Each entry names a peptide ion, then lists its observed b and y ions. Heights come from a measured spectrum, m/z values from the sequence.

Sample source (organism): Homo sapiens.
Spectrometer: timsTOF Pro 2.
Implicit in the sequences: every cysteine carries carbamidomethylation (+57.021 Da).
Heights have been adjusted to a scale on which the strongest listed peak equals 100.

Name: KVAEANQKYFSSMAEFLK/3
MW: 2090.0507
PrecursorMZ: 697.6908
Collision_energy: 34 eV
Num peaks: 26
260.197 45 y2
371.198 41 b7(2+)
407.265 46 y3
428.250 57 b4
499.287 56 b5
516.777 30 b9(2+)
530.263 68 y9(2+)
536.308 13 y4
590.311 96 b10(2+)
607.345 13 y5
613.330 46 b6
675.842 33 y11(2+)
738.385 27 y6
741.389 48 b7
825.417 16 y7
832.411 13 y14(2+)
869.484 15 b8
896.932 51 y15(2+)
912.450 49 y8
916.438 59 b16(2+)
932.451 37 y16(2+)
972.980 12 b17(2+)
981.985 100 y17(2+)
1059.518 40 y9
1222.581 12 y10
1663.815 12 y14

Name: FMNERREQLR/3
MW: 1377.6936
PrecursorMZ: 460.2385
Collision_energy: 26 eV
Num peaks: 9
351.206 24 y5(2+)
416.262 41 y3
429.257 100 y6(2+)
482.227 78 b7(2+)
522.202 53 b4
545.304 66 y4
550.800 84 y8(2+)
602.798 58 b9(2+)
616.320 64 y9(2+)

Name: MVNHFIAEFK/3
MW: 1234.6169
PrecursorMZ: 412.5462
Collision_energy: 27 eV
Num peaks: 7
294.181 100 y2
446.240 73 y7(2+)
482.218 76 b4
494.261 33 y4
607.345 45 y5
629.286 74 b5
754.413 77 y6

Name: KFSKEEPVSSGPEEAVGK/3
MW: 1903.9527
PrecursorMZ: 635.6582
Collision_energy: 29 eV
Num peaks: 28
303.203 49 y3
365.193 31 y7(2+)
374.240 50 y4
437.219 71 y9(2+)
473.256 79 b8(2+)
480.735 68 y10(2+)
491.298 32 b4
503.282 35 y5
516.772 17 b9(2+)
560.288 50 b10(2+)
578.796 26 y12(2+)
588.798 27 b11(2+)
620.340 100 b5
632.325 35 y6
637.325 50 b12(2+)
729.378 96 y7
749.383 87 b6
771.886 65 y15(2+)
786.399 26 y8
801.886 81 b15(2+)
815.402 36 y16(2+)
873.431 31 y9
888.936 35 y17(2+)
945.504 49 b8
960.463 58 y10
1032.536 67 b9
1059.532 13 y11
1156.584 13 y12

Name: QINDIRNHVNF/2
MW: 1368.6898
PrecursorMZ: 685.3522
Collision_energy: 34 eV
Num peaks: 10
356.193 50 b3
379.198 91 y3
471.220 86 b4
786.401 77 y6
899.485 25 y7
991.507 100 b8
1014.512 23 y8
1090.575 66 b9
1128.554 27 y9
1241.639 23 y10